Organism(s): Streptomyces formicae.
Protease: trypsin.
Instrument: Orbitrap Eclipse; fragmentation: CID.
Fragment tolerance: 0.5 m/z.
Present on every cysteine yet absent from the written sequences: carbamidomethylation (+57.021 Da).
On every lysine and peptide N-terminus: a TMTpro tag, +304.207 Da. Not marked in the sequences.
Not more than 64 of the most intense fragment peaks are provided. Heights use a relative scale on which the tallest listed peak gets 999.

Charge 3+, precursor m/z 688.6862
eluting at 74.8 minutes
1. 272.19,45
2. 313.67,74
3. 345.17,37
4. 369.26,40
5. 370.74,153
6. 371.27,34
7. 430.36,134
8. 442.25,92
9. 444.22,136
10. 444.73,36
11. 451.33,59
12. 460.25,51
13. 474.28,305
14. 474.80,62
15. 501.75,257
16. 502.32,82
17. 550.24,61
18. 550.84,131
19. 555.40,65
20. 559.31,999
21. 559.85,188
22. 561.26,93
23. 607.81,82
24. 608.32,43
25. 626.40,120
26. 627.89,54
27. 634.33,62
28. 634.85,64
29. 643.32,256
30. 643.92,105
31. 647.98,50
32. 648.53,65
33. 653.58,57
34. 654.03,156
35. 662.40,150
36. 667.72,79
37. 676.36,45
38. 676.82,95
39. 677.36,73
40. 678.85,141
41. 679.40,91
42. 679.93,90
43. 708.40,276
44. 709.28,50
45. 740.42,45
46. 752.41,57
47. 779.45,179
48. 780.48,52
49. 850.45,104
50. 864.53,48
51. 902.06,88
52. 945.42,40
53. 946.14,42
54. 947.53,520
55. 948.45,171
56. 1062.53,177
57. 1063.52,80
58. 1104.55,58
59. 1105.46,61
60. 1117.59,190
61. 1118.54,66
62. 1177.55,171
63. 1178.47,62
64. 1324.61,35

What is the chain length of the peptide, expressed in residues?
16 amino acid residues.

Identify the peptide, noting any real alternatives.
- HLANFDDPAAFTDAVR, 0.99

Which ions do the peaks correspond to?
[(345.17, "y3"), (460.25, "y4"), (561.26, "y5"), (708.40, "y6"), (779.45, "y7"), (850.45, "y8"), (947.53, "y9"), (474.28, "y9++"), (1062.53, "y10"), (1177.55, "y11"), (1324.61, "y12"), (442.25, "b1"), (555.40, "b2"), (626.40, "b3"), (313.67, "b3++"), (740.42, "b4"), (370.74, "b4++"), (444.22, "b5++"), (501.75, "b6++"), (1117.59, "b7"), (559.31, "b7++"), (607.81, "b8++"), (643.32, "b9++"), (678.85, "b10++"), (752.41, "b11++"), (945.42, "b15++"), (654.03, "y12-H2O++"), (634.33, "b9-H2O++"), (709.28, "y6 isotope"), (780.48, "y7 isotope"), (948.45, "y9 isotope"), (1063.52, "y10 isotope"), (1118.54, "b7 isotope"), (1178.47, "y11 isotope")]

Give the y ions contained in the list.
y3, y4, y5, y6, y7, y8, y9, y10, y11 and y12.

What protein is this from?
Putative hydrolase (KY5_2627c, A0A291Q833), residues 218 to 233.